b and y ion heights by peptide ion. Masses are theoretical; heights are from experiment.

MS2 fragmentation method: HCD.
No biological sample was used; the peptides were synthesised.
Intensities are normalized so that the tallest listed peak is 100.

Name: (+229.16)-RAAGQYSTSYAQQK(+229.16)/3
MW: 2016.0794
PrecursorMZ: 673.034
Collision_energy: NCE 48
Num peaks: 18
193.6393 6 b_1 2+
229.1579 5 b_2 2+
293.1871 8 b_4 2+
357.2164 51 b_5 2+
376.2757 100 y_1
386.2713 13 b_1
438.7481 29 b_6 2+
457.3084 5 b_2
482.2641 34 b_7 2+
504.3343 50 y_2
532.7880 10 b_8 2+
576.3040 8 b_9 2+
585.3670 33 b_4
632.3929 19 y_3
703.4300 32 y_4
713.4256 35 b_5
876.4889 7 b_6
963.5209 5 b_7

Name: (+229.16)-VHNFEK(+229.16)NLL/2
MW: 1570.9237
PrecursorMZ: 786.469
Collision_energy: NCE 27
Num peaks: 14
329.2386 90 b_1
466.2975 41 b_2
580.3405 15 b_3
607.3583 27 b_6 2+
622.3535 45 y_8 2+
664.3798 42 b_7 2+
716.4868 29 y_4
720.9218 100 b_8 2+
727.4089 14 b_4
845.5294 13 y_5
856.4515 21 b_5
992.5978 19 y_6
1106.6407 31 y_7
1243.6996 41 y_8

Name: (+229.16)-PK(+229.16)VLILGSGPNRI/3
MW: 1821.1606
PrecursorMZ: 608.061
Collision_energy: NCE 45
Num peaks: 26
132.1019 2 y_1
250.1530 2 y_4 2+
288.2030 4 y_2
327.2230 2 b_1
342.7441 56 b_2 2+
392.2783 93 b_3 2+
402.2459 2 y_3
448.8203 100 b_4 2+
499.2987 4 y_4
505.3623 50 b_5 2+
556.3202 7 y_5
561.9044 18 b_6 2+
590.4151 16 b_7 2+
633.9311 6 b_8 2+
643.3522 6 y_6
662.4418 7 b_9 2+
684.4809 7 b_2
700.3737 51 y_7
767.9897 4 b_11 2+
783.5493 8 b_3
813.4577 37 y_8
896.6334 7 b_4
926.5418 21 y_9
1009.7174 4 b_5
1039.6259 11 y_10
1138.6942 4 y_11

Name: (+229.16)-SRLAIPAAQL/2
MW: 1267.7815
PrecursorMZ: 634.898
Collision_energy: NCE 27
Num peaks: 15
132.1019 1 y_1
260.1605 10 y_2
331.1976 4 y_3
385.7579 5 b_5 2+
434.2843 4 b_6 2+
469.8029 6 b_7 2+
473.3033 1 b_2
499.2875 25 y_5
505.3214 19 b_8 2+
569.3507 100 b_9 2+
612.3715 3 y_6
657.4245 2 b_4
770.5086 18 b_5
938.5984 4 b_7
1009.6356 10 b_8

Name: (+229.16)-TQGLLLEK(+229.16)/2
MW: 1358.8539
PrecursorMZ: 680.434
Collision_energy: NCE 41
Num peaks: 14
331.2179 50 b_1
376.2757 75 y_1
459.2765 38 b_2
505.3183 48 y_2
516.2979 72 b_3
618.4024 49 y_3
629.3820 100 b_4
731.4865 36 y_4
742.4661 72 b_5
844.5705 7 y_5
855.5501 33 b_6
901.5920 21 y_6
984.5927 16 b_7
1029.6505 9 y_7

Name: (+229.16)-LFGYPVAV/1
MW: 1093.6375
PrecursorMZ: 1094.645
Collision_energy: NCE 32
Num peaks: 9
189.1234 3 y_2
343.2543 62 b_1
385.2445 22 y_4
490.3227 40 b_2
547.3442 100 b_3
710.4075 92 b_4
807.4603 5 b_5
906.5287 10 b_6
977.5658 2 b_7

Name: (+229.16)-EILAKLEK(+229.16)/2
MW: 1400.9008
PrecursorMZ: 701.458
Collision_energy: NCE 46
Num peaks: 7
359.2128 100 b_1
376.2757 21 y_1
472.2969 51 b_2
585.3809 30 b_3
817.5345 6 y_5
930.6185 4 y_6
1043.7026 1 y_7

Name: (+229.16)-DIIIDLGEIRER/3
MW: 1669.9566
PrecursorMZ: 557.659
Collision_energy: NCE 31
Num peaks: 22
175.1190 20 y_1
287.1770 19 y_4 2+
304.1616 2 y_2
345.1971 5 b_1
380.2090 3 y_6 2+
436.7511 100 y_7 2+
458.2812 10 b_2
494.2645 2 y_8 2+
571.3653 18 b_3
573.3467 2 y_4
607.3486 2 y_10 2+
663.8906 5 y_11 2+
684.4493 5 b_4
748.9297 17 b_11 2+
759.4108 9 y_6
799.4763 58 b_5
872.4948 2 y_7
912.5604 1 b_6
969.5818 1 b_7
987.5218 1 y_8
1098.6244 5 b_8
1100.6058 1 y_9